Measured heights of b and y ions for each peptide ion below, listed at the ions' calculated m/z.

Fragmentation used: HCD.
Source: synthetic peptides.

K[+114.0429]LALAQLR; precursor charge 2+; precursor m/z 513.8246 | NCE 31
175.119;4 "y1"
288.203;3 "y2"
356.229;9 "b2"
416.262;5 "y3"
427.266;10 "b3"
487.299;18 "y4"
540.350;3 "b4"
600.383;24 "y5"
611.388;2 "b5"
671.420;100 "y6"
784.504;26 "y7"

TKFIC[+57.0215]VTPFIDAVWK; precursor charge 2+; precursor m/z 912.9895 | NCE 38
147.113;23 "y1"
230.150;88 "b2"
333.192;88 "y2"
377.218;100 "b3"
432.261;20 "y3"
490.302;18 "b4"
503.298;36 "y4"
618.325;31 "y5"
650.333;7 "b5"
731.409;15 "y6"
749.401;15 "b6"
850.449;14 "b7"
878.477;4 "y7"
975.530;51 "y8"
1076.578;24 "y9"
1094.570;9 "b9"
1175.646;8 "y10"
1322.681;3 "b11"
1335.677;13 "y11"
1393.718;3 "b12"
1448.761;4 "y12"
1595.829;4 "y13"

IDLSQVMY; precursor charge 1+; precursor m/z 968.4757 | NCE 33
182.081;8 "y1"
229.118;100 "b2"
313.122;21 "y2"
342.202;61 "b3"
412.190;13 "y3"
429.234;37 "b4"
557.293;57 "b5"
656.361;42 "b6"
787.402;4 "b7"

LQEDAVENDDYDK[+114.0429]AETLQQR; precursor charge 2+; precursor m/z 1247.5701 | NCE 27
175.119;25 "y1"
242.150;30 "b2"
303.178;38 "y2"
431.236;86 "y3"
486.219;22 "b4"
544.320;27 "y4"
557.257;47 "b5"
645.368;100 "y5"
656.325;49 "b6"
774.410;64 "y6"
785.368;34 "b7"
845.448;90 "y7"
969.445;22 "y15++"
1004.964;63 "y16++"
1014.437;25 "b9"
1062.477;47 "y17++"
1087.585;76 "y8"
1126.999;72 "y18++"
1129.464;24 "b10"
1191.028;62 "y19++"
1202.612;42 "y9"
1365.676;55 "y10"
1407.555;32 "b12"
1480.703;36 "y11"
1595.730;33 "y12"
1649.693;27 "b13"
1709.773;72 "y13"
1838.815;65 "y14"

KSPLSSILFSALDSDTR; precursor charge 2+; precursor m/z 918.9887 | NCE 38
175.119;19 "y1"
216.134;6 "b2"
276.167;100 "y2"
313.187;2 "b3"
391.194;2 "y3"
478.226;34 "y4"
593.253;6 "y5"
600.335;2 "b6"
706.337;7 "y6"
713.419;2 "b7"
777.374;9 "y7"
864.406;26 "y8"
1011.474;38 "y9"
1124.558;38 "y10"
1237.642;11 "y11"
1324.674;14 "y12"
1411.706;20 "y13"
1524.790;3 "y14"
1621.843;4 "y15"

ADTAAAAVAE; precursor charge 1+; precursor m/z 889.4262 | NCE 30
148.060;2 "y1"
219.098;11 "y2"
288.119;15 "b3"
318.166;4 "y3"
359.156;25 "b4"
389.203;2 "y4"
430.193;51 "b5"
460.240;2 "y5"
501.230;99 "b6"
572.267;100 "b7"
671.336;22 "b8"
742.373;3 "b9"

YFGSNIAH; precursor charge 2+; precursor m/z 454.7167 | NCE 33
156.077;100 "y1"
227.114;76 "y2"
311.139;9 "b2"
340.198;10 "y3"
368.160;3 "b3"
373.185;5 "y7++"
454.241;8 "y4"
541.273;9 "y5"
598.294;82 "y6"
745.363;30 "y7"

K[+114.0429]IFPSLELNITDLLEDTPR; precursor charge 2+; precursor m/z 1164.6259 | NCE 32
175.119;7 "y1"
272.172;17 "y2"
356.229;29 "b2"
373.219;43 "y3"
488.246;13 "y4"
503.298;100 "b3"
617.289;17 "y5"
687.382;8 "b5"
730.373;9 "y6"
800.466;7 "b6"
843.457;50 "y7"
913.481;15 "y16++"
929.509;8 "b7"
958.484;13 "y8"
987.015;29 "y17++"
1042.593;8 "b8"
1059.532;42 "y9"
1156.636;7 "b9"
1172.616;19 "y10"
1286.659;45 "y11"
1399.743;42 "y12"
1528.785;32 "y13"
1641.869;7 "y14"
1728.901;11 "y15"
1825.954;66 "y16"
1973.023;19 "y17"

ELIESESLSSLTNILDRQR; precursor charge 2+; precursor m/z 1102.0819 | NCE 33
175.119;35 "y1"
243.134;40 "b2"
303.178;25 "y2"
356.218;9 "b3"
459.279;96 "y3"
485.261;9 "b4"
574.306;7 "y4"
651.860;17 "y11++"
751.918;69 "y13++"
788.367;7 "b7"
816.439;12 "y14++"
859.955;100 "y15++"
924.477;12 "y16++"
981.019;23 "y17++"
1015.564;7 "y8"
1037.561;42 "y18++"
1128.648;7 "y9"